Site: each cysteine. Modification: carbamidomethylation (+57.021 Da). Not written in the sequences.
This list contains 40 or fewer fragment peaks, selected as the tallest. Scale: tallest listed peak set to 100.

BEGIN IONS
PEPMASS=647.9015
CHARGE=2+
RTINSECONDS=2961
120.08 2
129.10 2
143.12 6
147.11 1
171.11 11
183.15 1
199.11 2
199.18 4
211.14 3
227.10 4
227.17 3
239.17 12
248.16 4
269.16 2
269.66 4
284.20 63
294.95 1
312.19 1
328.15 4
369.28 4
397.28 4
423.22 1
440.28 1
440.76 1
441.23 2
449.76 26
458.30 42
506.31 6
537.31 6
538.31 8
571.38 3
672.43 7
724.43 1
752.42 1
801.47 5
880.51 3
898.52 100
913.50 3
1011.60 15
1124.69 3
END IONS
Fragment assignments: y1 +K = 147.11, y2 +T = 248.16, y4 +PL = 458.30, y5 +L = 571.38, y6 +T = 672.43, y7 +E = 801.47, y8 +P = 898.52, y8++ = 449.76, y9 +L = 1011.60, y9++ = 506.31, y10 +I = 1124.69, b2 +GL = 171.11, b3 +I = 284.20, b4 +L = 397.28, b7 +PET = 724.43, y1-H2O = 129.10, y8-H2O = 880.51, y8-H2O++ = 440.76, a2 = 143.12, a4 = 369.28, internal LP-CO = 183.15, internal PE-CO = 199.11, internal LI-CO = 199.18, internal LP = 211.14, internal PE = 227.10, internal LI = 227.17, internal TLP = 312.19, internal PET = 328.15
Candidate: GLILPETLPLTK
Estimated probability: 0.99
Formula: C61H107N13O17 | Mass error: -1.8 ppm | Protein's organism: Homo sapiens | Observed mass: 1293.788 Da | Residues whose order the peaks leave open: G1-L2, P9-L10

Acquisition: The biological source of the sample is Homo sapiens. Acquired with HCD fragmentation.